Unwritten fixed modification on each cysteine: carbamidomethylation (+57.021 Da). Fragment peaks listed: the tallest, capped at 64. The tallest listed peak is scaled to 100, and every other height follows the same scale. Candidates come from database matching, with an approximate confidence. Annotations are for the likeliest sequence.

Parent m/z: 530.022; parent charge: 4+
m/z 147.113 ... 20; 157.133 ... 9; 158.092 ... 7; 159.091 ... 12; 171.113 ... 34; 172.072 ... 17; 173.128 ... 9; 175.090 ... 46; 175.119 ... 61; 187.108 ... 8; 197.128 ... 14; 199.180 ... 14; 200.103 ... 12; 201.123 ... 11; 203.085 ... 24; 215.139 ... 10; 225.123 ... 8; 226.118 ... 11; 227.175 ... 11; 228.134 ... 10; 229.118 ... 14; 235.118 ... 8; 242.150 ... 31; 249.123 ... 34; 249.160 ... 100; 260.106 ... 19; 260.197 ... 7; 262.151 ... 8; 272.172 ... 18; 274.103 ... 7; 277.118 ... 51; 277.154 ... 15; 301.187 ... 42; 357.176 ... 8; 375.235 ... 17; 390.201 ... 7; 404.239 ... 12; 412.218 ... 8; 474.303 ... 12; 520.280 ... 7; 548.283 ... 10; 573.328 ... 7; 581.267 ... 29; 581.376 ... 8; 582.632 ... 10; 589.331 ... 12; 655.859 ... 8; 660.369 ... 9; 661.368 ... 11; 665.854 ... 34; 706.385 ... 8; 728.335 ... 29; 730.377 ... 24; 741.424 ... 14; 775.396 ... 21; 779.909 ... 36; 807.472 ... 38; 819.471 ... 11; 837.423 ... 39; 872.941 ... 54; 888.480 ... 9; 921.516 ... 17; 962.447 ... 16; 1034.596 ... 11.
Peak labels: 175.119 (y1) | 581.267 (y5) | 728.335 (y6) | 962.447 (y8) | 665.854 (y11^2) | 730.377 (y12^2) | 779.909 (y13^2) | 520.280 (y13^3) | 837.423 (y14^2) | 872.941 (y15^2) | 203.085 (b2) | 260.106 (b3) | 158.092 (y1-NH3) | 175.090 (a2) | 242.150 (int AGL) | 357.176 (int GLAD)
Peptide candidates:
* MAGLADVEIRVPHFGYADR (confidence 99%)
Modified residues: none
Chemical formula: C94H145N27O27S
Monoisotopic mass: 2116.0524 Da
Bond coverage: 11 of 18
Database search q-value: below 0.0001
Protein match: Phosphoheptose isomerase (gmhA, B6EJU6)
Position in protein: 153-171
Taxon: Aliivibrio salmonicida
Neutral mass: 2116.059 Da

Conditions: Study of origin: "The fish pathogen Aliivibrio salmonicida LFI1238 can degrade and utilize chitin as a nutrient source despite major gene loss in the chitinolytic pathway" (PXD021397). organism=Aliivibrio salmonicida LFI1238. Sample conditions: strain: LFI1238; medium: minimal medium with 1% beta-chitin as sole carbon source; time: mid-exponential phase. Digestion enzyme: trypsin. Data were collected with HCD fragmentation on Q Exactive.